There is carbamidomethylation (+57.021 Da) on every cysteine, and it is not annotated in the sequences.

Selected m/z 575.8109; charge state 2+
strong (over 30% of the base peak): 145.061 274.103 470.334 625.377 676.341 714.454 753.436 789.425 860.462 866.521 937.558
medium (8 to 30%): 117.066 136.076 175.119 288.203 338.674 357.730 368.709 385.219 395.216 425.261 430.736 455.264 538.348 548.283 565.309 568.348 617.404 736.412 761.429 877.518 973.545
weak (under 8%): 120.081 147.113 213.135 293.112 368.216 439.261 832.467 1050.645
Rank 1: SGEYPFPIIK
Estimated confidence: 99%
Modifications: none | Chemical formula: C56H83N11O15 | Calculated mass: 1149.6070 Da | Intensity explained: 34% | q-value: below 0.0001 | Neutral mass: 1149.607 Da | Order not shown by the fragments: S1-G2, P7-I9
Peaks accounted for:
147.113 y1
470.334 y4
617.404 y5
714.454 y6
357.730 y6^2+
877.518 y7
439.261 y7^2+
145.061 b2
274.103 b3
117.066 a2
455.264 internal-PFPI
568.348 internal-PFPII
120.081 imm. F
136.076 imm. Y
Probable second peptide in the scan: RLDYQIALQSLHLR, 3+, precursor 576.00. Ions: y1 175.119, y2 288.203, b3 385.219, y3 425.261, y4 538.348, b4 548.283, y5 625.377, b5 676.341, y6 753.436, b6 789.425, b7 860.462, y7 866.521, y8 937.558, b8 973.545, y9 1050.645

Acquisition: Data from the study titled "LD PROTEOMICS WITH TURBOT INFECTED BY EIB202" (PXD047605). Origin (species): Scophthalmus maximus. The sample: material: liver lipid droplets; time: 48 hours post-injection; treatment: PBS injection (control). Digested with trypsin. Instrument: Q Exactive HF, HCD.